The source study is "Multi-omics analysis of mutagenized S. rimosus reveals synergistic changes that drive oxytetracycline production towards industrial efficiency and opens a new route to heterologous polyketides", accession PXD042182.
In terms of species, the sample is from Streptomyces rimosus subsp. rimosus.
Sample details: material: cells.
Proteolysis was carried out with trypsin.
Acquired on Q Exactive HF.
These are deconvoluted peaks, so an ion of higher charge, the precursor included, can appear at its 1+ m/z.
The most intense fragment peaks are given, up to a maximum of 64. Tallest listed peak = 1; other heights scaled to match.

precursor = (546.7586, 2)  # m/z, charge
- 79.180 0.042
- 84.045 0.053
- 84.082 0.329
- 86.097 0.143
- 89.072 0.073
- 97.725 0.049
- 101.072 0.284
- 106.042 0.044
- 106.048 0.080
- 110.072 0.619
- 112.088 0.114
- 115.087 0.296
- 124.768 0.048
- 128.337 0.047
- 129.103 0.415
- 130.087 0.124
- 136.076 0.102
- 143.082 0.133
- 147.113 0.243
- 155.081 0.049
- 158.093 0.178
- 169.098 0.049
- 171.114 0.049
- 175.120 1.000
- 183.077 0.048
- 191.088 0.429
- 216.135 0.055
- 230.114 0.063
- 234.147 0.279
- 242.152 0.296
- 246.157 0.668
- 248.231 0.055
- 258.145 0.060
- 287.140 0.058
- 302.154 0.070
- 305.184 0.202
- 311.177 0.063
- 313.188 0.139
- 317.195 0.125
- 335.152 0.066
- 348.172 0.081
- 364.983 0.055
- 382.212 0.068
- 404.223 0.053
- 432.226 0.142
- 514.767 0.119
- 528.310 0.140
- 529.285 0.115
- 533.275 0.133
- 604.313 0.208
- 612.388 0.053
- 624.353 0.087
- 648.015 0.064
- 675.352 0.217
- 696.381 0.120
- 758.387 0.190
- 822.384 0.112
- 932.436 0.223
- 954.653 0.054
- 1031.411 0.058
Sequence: AAQM[+15.9949]AAESAAR, near certain, 99%
Share of listed intensity explained: 44%
Protein's organism: Streptomyces rimosus
Neutral mass: 1091.503 Da
Cleavage: one end was not made by the enzyme
Order not fixed by the main ion series: none
Ions assigned: 175.120 (y1); 246.157 (y2); 317.195 (y3); 404.223 (y4); 533.275 (y5); 604.313 (y6); 675.352 (y7); 822.384 (y8); 143.082 (b2); 158.093 (y1-17); 758.387 (y8-64); 932.436 (y9-18); 115.087 (a2); 514.767 (prec-64(2+)); 230.114 (int(SAA)); 84.045 (immonium E-18); 101.072 (immonium Q); 112.088 (immonium R-17)